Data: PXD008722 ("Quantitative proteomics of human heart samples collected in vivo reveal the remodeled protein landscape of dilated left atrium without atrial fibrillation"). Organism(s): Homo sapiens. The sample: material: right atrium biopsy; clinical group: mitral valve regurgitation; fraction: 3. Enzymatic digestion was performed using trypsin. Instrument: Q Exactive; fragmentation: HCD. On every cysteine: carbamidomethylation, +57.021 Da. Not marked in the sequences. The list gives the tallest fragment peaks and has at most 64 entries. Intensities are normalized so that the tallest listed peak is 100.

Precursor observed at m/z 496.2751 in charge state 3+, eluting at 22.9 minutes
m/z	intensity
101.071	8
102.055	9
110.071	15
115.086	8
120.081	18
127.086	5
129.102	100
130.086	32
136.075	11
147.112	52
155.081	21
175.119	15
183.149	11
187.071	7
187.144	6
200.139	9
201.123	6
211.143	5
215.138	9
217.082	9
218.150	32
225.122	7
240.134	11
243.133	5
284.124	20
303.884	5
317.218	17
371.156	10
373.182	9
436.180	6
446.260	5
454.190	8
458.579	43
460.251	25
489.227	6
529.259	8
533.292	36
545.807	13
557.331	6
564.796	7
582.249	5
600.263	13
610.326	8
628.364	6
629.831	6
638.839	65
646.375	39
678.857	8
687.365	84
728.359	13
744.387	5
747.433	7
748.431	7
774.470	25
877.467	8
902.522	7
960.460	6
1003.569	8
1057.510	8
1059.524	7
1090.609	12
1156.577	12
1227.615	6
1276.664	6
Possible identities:
  IPGESTQKLSEVAK | confident, 99%
PTMs: none
Formula: C64H111N17O23
Theoretical neutral mass: 1485.8039 Da
Matched intensity: 73%
Bond coverage: 13 of 13
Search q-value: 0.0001
Protein: Omega-amidase NIT2 (NIT2, Q9NQR4)
Location: 61-74
Organism: Homo sapiens
Precursor neutral mass: 1485.803 Da
Order not shown by the fragments: none
Marked peaks: 101.071: imm(Q), 102.055: imm(E), 127.086: int. PG-28, 129.102: y1-18, 130.086: y1-17, 147.112: y1, 155.081: int. PG, 183.149: a2, 187.071: int. GE, 200.139: y2-18, 201.123: y2-17, 211.143: b2, 217.082: int. ES, 218.150: y2, 284.124: int. PGE, 317.218: y3, 371.156: int. PGES, 446.260: y4, 458.579: y13^3, 533.292: y5, 545.807: y10^2, 600.263: int. PGESTQ, 610.326: y11^2, 628.364: y6-18, 629.831: y12-18^2, 638.839: y12^2, 646.375: y6, 678.857: y13-17^2, 687.365: y13^2, 774.470: y7, 902.522: y8, 1003.569: y9, 1090.609: y10, 1276.664: y12